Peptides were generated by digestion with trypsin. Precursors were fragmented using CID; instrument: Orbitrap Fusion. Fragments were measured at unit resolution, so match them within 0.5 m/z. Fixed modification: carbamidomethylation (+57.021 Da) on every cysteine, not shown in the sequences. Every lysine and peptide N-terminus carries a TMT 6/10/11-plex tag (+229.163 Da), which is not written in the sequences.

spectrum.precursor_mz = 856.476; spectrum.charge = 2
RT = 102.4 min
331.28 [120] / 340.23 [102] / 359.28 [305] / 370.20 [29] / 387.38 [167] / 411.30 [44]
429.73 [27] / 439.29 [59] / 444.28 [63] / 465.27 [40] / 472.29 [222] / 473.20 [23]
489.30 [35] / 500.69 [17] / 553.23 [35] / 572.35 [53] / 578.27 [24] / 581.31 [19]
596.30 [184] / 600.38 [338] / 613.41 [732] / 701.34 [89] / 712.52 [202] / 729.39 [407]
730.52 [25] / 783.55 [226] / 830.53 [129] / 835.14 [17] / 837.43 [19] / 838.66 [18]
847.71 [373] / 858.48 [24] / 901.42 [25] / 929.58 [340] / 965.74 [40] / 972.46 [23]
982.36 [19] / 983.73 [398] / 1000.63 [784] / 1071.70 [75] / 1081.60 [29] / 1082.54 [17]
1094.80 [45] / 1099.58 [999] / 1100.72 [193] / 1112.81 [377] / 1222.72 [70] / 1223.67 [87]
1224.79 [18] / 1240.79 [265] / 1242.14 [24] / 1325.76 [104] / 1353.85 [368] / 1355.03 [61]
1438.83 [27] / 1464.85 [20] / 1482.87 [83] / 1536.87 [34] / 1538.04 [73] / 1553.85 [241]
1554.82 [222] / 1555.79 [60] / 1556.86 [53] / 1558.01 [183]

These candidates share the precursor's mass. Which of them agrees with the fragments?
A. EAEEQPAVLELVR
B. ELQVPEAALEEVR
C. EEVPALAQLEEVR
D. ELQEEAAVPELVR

Chosen: D (ELQEEAAVPELVR). Matches (b and y ions) = 6 for A, 8 for B, 6 for C and 19 for D.

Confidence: 99%
Annotation: y3 = 387.38, y5 = 613.41, y6 = 712.52, y7 = 783.55, y9 = 983.73, y10 = 1112.81, y11 = 1240.79, y12 = 1353.85, b1 = 359.28, b2 = 472.29, b3 = 600.38, b4 = 729.39, b5 = 858.48, b6 = 929.58, b7 = 1000.63, b8 = 1099.58, b10 = 1325.76, b11 = 1438.83, b12 = 1538.04, y9-H2O = 965.74, y10-H2O = 1094.80, y11-H2O = 1222.72, y11-NH3 = 1223.67, b8-H2O = 1081.60, a1 = 331.28, a2 = 444.28, a3 = 572.35, a4 = 701.34, a5 = 830.53, a8 = 1071.70, parent-H2O²⁺ = 847.71, b2 isotope = 473.20, b4 isotope = 730.52, b8 isotope = 1100.72, y11-NH3 isotope = 1224.79, y12 isotope = 1355.03